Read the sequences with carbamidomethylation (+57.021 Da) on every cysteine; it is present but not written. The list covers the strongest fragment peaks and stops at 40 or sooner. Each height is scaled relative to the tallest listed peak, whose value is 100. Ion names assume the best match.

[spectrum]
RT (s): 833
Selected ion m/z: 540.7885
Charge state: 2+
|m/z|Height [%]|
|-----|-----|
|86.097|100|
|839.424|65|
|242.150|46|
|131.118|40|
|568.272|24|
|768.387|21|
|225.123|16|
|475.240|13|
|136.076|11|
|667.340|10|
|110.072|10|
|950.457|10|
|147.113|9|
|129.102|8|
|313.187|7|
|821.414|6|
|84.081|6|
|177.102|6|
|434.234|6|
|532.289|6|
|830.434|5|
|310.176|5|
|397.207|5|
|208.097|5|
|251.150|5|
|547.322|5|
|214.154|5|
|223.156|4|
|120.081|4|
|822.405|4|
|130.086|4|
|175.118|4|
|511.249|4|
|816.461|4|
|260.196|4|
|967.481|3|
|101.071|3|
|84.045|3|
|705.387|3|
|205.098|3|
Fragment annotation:
147.113  y1
310.176  y2
397.207  y3
511.249  y4
568.272  y5
667.340  y6
768.387  y7
839.424  y8
967.481  y9
242.150  b2
313.187  b3
129.102  y1-H2O
130.086  y1-NH3
821.414  y8-H2O
822.405  y8-NH3
950.457  y9-NH3
475.240  y9-H2O²⁺
225.123  b2-NH3
214.154  a2
84.045  imm Q-NH3
84.081  imm K-NH3
86.097  imm L/I
101.071  imm Q
136.076  imm Y
Potential peptides:
1. LQATVGNSYK 0.99
Modifications: none | Molecular formula: C47H77N13O16 | Calculated monoisotopic mass: 1079.5611 Da | Precursor error: +1.2 ppm | Intensity explained: 77% | Backbone bonds with an ion: 9 of 9 | Protein: Lysosome-associated membrane glycoprotein 1 (LAMP1, P11279) | Residues: 328-337 | Species: Homo sapiens | Observed mass: 1079.562 Da | Stretches of unproven order: none

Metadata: The specimen is from Homo sapiens. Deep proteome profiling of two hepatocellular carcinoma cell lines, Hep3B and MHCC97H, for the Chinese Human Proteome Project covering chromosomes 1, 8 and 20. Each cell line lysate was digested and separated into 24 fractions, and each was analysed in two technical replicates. The sample: run type: fraction series; strain: Hep3B; material: cells; health: hepatocellular carcinoma; method: Q Exactive, data-dependent LC-MS/MS; fraction: fraction 23. Ions fragmented via HCD.